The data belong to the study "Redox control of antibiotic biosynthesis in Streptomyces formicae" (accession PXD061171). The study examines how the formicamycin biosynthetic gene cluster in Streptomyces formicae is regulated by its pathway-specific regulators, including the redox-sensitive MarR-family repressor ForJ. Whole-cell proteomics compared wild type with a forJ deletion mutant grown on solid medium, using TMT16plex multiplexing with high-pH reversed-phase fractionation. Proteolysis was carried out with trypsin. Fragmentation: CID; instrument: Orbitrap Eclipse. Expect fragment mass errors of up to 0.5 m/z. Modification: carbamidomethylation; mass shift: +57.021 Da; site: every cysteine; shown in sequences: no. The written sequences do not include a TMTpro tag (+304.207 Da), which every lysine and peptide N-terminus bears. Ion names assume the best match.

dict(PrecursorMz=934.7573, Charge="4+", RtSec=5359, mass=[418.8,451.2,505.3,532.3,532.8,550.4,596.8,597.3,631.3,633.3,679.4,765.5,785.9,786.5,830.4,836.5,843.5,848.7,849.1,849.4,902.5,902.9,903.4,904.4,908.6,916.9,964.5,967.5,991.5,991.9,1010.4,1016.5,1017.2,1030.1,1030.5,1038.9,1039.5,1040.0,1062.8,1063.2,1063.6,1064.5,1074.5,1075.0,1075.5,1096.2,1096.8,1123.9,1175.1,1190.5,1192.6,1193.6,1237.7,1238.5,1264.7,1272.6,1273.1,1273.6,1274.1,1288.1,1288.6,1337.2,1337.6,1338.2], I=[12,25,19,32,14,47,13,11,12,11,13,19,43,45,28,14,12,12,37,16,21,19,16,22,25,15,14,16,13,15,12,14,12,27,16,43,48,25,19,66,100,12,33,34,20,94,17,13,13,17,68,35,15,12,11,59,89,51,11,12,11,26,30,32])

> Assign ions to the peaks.
451.2 (y1), 505.3 (b2), 532.3 (y2-H2O), 550.4 (y2), 679.4 (y9²⁺), 765.5 (b4), 836.5 (b5), 849.1 (y21³⁺), 902.5 (b15²⁺ or y13²⁺), 964.5 (b6), 991.5 (y25³⁺), 1010.4 (y15²⁺), 1016.5 (b17²⁺), 1039.5 (y16²⁺), 1063.6 (b7), 1064.5 (b7 isotope), 1075.0 (y17²⁺), 1123.9 (y18²⁺), 1175.1 (y19²⁺), 1192.6 (b8), 1193.6 (b8 isotope), 1273.1 (y21²⁺), 1288.1 (b22-H2O²⁺), 1337.6 (y22²⁺)

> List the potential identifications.
VTPYAQVEPVTVAGSEVEFATLHNQDVVK [almost certain]

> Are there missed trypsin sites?
None were missed.

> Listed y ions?
y1, y2, y9, y15, y16, y17, y18, y19, y21, y22 and y25.